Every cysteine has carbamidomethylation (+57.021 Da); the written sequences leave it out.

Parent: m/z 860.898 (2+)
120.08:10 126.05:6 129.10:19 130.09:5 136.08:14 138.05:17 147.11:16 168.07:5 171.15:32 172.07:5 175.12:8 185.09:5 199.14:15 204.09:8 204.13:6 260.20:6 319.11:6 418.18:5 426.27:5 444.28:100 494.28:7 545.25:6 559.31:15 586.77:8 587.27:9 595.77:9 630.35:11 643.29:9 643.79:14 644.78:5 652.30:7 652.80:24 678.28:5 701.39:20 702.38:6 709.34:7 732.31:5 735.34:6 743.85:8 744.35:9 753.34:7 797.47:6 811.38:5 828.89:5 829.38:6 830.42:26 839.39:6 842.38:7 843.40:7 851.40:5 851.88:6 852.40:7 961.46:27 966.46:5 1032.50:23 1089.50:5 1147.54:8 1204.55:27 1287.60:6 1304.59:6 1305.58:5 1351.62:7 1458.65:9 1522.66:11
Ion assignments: 147.11 is y1 +K | 260.20 is y2 +I | 444.28 is y4 +P(+15.99)A | 559.31 is y5 +D | 630.35 is y6 +A | 701.39 is y7 +A | 830.42 is y8 +E | 961.46 is y9 +M | 1032.50 is y10 +A | 1147.54 is y11 +D | 1204.55 is y12 +G | 1522.66 is y15 +GNM(+15.99) | 811.38 is y16++ +V | 199.14 is b2 +VV | 129.10 is y1-H2O | 130.09 is y1-NH3 | 426.27 is y4-H2O | 1458.65 is y15-CH4SO | 171.15 is a2 | 851.88 is prec-H2O++ | 852.40 is prec-NH3++ | 172.07 is int. GN | 185.09 is int. P(+15.99)A | 319.11 is int. GNM(+15.99)
Plausible peptides:
1) VVGNM(+15.99)GDAMEAADP(+15.99)AIK, high
Formula: C70H117N19O27S2; Share of listed intensity explained: 57%; From protein: Vitellogenin domain-containing protein (pum2, A0A8C4GTF6); Location: 462-478; Protein's organism: Dicentrarchus labrax; Neutral mass: 1719.781 Da

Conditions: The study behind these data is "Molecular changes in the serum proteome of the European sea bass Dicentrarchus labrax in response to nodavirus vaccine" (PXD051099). Species of origin: Dicentrarchus labrax. Protein digestion was performed with trypsin. For these measurements the instrument was Orbitrap Exploris 480.